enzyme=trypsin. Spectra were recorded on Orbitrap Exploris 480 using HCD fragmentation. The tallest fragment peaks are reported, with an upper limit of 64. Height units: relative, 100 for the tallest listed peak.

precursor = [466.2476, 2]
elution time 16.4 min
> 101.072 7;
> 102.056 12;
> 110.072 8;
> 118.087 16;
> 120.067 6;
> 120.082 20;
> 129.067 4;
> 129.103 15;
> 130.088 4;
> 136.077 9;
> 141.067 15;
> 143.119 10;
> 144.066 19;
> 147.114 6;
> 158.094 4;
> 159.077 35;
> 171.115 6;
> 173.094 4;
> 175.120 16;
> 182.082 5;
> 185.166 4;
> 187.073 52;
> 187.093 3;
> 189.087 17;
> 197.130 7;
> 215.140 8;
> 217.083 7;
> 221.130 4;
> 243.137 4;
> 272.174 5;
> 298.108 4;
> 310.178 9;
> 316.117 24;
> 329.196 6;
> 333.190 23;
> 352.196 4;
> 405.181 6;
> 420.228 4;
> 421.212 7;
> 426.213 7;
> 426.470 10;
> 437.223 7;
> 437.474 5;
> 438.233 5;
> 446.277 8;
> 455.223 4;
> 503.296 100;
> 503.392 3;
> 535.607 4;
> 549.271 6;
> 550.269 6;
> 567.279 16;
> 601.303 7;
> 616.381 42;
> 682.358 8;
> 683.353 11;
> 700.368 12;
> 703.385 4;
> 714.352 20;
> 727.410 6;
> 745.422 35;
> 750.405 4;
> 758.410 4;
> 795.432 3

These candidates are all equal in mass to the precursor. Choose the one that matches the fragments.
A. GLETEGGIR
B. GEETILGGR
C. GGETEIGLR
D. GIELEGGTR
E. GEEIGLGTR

E, peptide GEEIGLGTR. Matched b and y ions by option: 2 for A, 5 for B, 1 for C, 3 for D and 8 for E.

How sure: 99%
Identified fragments:
Imm-E	102.056
int(IG-CO)	143.119
y1-NH3	158.094
a2	159.077
int(IG)	171.115
y1	175.120
b2	187.073
int(EI-CO)	215.140
int(EI)	243.137
b3-H2O	298.108
b3	316.117
y3	333.190
y4	446.277
y5	503.296
y6	616.381
y7-H2O	727.410
y7	745.422